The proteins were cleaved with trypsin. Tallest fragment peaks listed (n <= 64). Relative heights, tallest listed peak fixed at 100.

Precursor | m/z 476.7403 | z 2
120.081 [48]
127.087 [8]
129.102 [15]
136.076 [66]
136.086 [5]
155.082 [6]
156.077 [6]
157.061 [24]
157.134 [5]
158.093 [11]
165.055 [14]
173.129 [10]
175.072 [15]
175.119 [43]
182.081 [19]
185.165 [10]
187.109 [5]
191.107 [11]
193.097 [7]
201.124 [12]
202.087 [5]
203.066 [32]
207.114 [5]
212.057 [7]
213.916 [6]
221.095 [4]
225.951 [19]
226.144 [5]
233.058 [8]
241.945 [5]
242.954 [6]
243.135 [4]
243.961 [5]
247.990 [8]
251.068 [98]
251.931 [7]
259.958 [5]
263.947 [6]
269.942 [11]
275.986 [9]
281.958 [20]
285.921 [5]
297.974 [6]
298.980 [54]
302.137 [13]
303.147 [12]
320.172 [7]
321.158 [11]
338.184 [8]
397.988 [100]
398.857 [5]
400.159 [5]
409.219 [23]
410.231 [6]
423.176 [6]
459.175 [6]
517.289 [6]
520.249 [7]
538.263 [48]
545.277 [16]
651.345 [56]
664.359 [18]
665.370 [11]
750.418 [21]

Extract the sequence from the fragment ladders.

Converting the precursor at m/z 476.7403 (2+) to neutral mass gives 951.466 Da.

y series | from C-terminus | start H2O + H+ (19.018):
y1 175.119: +156.101 = R
y2 338.184: +163.065 = Y
y3 409.219: +71.035 = A
y4 538.263: +129.044 = E
y5 651.345: +113.082 = L/I
y6 750.418: +99.073 = V
Delta mass, final y ion to intact peptide (MH+): 202.06 = perhaps D + S (order unknown)

b-ion series, N-terminus onward, starting at 1.007 (a proton):
b2 203.066: +202.059 = perhaps A + M, or C + V, or D + S (order unknown)
b3 302.137: +99.071 = V

That gives [202.059]VLEAYR; these steps do not settle the rest. L is written for L/I.

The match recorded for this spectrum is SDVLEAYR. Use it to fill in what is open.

202.059: SD, 202.059 by calculation
The whole peptide comes to 951.466 Da, against 951.466 measured.

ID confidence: firm, 99%
Peak labels: 136.076 is imm. Y | 158.093 is y1-NH3 | 175.072 is a2 | 175.119 is y1 | 203.066 is b2 | 302.137 is b3 | 320.172 is y2-H2O | 321.158 is y2-NH3 | 338.184 is y2 | 409.219 is y3 | 520.249 is y4-H2O | 538.263 is y4 | 651.345 is y5 | 750.418 is y6